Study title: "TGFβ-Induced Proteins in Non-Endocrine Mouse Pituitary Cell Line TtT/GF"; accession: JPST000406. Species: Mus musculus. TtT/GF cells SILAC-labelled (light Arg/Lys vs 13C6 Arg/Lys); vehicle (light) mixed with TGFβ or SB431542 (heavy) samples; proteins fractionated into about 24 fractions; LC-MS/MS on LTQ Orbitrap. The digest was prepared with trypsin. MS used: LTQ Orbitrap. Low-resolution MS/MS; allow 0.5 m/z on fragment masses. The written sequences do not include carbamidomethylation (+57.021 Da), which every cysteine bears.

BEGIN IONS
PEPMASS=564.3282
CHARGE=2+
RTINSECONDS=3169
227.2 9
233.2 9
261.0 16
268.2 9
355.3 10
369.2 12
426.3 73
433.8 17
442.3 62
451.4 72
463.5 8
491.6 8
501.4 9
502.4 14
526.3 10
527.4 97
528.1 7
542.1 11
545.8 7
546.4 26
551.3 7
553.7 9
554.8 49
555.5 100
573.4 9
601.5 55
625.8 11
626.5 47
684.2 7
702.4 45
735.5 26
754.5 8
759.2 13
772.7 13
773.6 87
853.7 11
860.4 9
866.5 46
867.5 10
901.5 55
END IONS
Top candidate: LLQFVTGTSR[Label:13C(6)]
Conf.: high, 99%
Molecular formula: C44[13C]6H84N14O15
Monoisotopic mass: 1126.6442 Da
Precursor error: -2.1 ppm
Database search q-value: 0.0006
Measured neutral mass: 1126.642 Da
Peak identities: y2 at 268.2, y3 at 369.2, y4 at 426.3, y5 at 527.4, y6 at 626.5, y7 at 773.6, y8 at 901.5, y8++ at 451.4, b2 at 227.2, b3 at 355.3, b4 at 502.4, b5 at 601.5, b6 at 702.4, b8 at 860.4, b6-H2O at 684.2, parent-H2O++ at 555.5